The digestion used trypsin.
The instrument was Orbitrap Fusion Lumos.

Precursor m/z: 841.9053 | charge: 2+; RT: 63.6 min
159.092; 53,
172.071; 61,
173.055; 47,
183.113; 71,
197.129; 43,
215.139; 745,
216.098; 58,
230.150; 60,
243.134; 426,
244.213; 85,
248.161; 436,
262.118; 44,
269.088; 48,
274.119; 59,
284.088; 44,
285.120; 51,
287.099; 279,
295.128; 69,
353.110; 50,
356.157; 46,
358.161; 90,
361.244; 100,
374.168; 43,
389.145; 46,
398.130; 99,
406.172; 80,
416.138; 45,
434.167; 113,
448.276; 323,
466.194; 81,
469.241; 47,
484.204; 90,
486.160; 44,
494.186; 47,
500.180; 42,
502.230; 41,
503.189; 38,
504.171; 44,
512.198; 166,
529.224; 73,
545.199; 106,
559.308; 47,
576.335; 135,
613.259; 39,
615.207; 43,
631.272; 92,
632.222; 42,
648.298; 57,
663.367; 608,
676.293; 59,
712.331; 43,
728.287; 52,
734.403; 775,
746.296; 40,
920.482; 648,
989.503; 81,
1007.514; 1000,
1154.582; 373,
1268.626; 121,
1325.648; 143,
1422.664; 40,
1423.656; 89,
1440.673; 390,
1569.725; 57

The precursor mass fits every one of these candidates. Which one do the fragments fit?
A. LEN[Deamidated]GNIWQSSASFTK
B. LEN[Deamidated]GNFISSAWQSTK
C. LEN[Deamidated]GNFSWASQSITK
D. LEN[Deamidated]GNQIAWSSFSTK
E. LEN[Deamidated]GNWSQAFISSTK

It is C, LEN[Deamidated]GNFSWASQSITK. Totals of matched b and y ions: 9 for A, 11 for B, 17 for C, 9 for D and 9 for E.

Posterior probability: 99%
Assignments: 248.161 [y2], 361.244 [y3], 448.276 [y4], 576.335 [y5], 663.367 [y6], 734.403 [y7], 920.482 [y8], 1007.514 [y9], 1154.582 [y10], 1268.626 [y11], 1325.648 [y12], 1440.673 [y13], 1569.725 [y14], 243.134 [b2], 358.161 [b3], 529.224 [b5], 676.293 [b6], 230.150 [y2-H2O], 559.308 [y5-NH3], 989.503 [y9-H2O], 1422.664 [y13-H2O], 1423.656 [y13-NH3], 712.331 [y13-NH3 2+], 512.198 [b5-NH3], 746.296 [b7-NH3], 215.139 [a2], 648.298 [a6], 172.071 [internal GN], 173.055 [internal N[Deamidated]G], 216.098 [internal SQ], 262.118 [internal NF], 274.119 [internal SW], 287.099 [internal N[Deamidated]GN], 374.168 [internal ASQS], 406.172 [internal GNFS], 416.138 [internal EN[Deamidated]GN], 434.167 [internal N[Deamidated]GNF], 159.092 [immonium W]